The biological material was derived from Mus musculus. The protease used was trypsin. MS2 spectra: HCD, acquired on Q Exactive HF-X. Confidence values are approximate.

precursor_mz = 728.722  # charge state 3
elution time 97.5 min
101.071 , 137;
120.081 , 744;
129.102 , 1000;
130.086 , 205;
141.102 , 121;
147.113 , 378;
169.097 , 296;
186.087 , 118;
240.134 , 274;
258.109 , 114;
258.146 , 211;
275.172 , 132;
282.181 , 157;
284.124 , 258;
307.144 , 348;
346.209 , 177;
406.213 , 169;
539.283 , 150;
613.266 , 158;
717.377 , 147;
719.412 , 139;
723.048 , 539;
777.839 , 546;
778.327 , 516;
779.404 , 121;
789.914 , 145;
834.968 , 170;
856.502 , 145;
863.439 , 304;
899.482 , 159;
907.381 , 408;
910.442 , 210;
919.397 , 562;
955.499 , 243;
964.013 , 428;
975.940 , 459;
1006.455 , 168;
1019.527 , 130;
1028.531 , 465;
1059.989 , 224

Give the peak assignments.
147.11 (y1 +K), 275.17 (y2 +Q), 346.21 (y3 +A), 717.38 (y6 +EEI), 834.97 (y15^2+), 899.48 (y16^2+ +E), 964.01 (y17^2+ +E), 1028.53 (y18^2+ +E), 258.15 (b2 +KE), 863.44 (b15^2+), 955.50 (b17^2+ +IA), 1019.53 (b18^2+ +Q), 129.10 (y1-H2O), 130.09 (y1-NH3), 240.13 (b2-H2O), 789.91 (b14-H2O^2+), 723.05 (precursor-NH3^3+), 101.07 (imm(Q))

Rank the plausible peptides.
{"KEEELQAALARLDEEIAQK": "99%"}

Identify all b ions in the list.
b2, b15, b17 and b18.

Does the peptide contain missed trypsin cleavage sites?
2, on the C-terminal side of K1 and R11.